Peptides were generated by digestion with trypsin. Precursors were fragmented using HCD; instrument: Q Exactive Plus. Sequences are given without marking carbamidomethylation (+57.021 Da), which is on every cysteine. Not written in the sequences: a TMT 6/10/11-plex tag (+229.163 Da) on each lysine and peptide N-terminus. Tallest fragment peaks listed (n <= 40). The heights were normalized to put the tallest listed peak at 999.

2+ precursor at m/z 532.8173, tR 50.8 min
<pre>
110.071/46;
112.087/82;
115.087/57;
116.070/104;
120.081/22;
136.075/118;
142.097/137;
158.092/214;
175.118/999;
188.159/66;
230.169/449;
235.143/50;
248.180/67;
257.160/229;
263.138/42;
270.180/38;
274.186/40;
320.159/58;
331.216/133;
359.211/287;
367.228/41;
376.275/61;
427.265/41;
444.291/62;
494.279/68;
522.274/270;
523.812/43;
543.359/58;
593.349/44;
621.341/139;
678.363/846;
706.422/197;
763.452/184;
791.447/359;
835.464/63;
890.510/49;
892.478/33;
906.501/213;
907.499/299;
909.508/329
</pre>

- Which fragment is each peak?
  175.118 y1, 274.186 y2, 444.291 y4, 543.359 y5, 706.422 y6, 359.211 b1, 522.274 b2, 621.341 b3, 678.363 b4, 791.447 b5, 890.510 b6, 158.092 y1-NH3, 257.160 y2-NH3, 427.265 y4-NH3, 331.216 a1, 494.279 a2, 593.349 a3, 763.452 a5, 523.812 precursor-H2O²⁺, 235.143 int YV-CO, 263.138 int YV, 270.180 int VGI, 320.159 int YVG, 112.087 imm(R-NH3), 136.075 imm(Y), 230.169 intact tag

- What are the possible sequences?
  EYVGIVR (prob. 99%)

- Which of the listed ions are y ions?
  y1, y2, y4, y5 and y6.

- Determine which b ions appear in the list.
  b1, b2, b3, b4, b5 and b6.

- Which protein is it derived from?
  H/ACA ribonucleoprotein complex subunit DKC1 (Dkc1, Q9ESX5), residues 152 to 158.